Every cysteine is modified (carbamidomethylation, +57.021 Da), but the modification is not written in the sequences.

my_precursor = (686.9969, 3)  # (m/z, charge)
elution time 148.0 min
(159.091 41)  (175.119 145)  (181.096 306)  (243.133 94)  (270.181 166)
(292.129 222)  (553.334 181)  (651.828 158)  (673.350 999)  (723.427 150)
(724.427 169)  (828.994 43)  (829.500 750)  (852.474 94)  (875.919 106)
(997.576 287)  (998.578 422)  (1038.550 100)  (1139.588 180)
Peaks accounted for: y1 (175.119), y6 (723.427), y7 (852.474), y8 (1038.550), y9 (1139.588), b2 (292.129), y14-17^2 (875.919), imm. W (159.091)
Top hit: YQQNEAWTWEHQALVR
Probability: 0.90
Modifications: none; Molecular formula: C93H131N27O27; Monoisotopic mass: 2057.9708 Da; Intensity explained: 22%; Organism: Pseudomonas putida; Precursor neutral mass: 2057.969 Da

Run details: Biological source: Pseudomonas putida KT2440. Sample details: strain: PaW85 (KT2440 isogenic); material: whole cells; genotype: rluA deletion; medium: M9 glucose + casamino acids; time: mid-log phase. Proteolysis was carried out with trypsin. Note that the instrument was LTQ Orbitrap XL.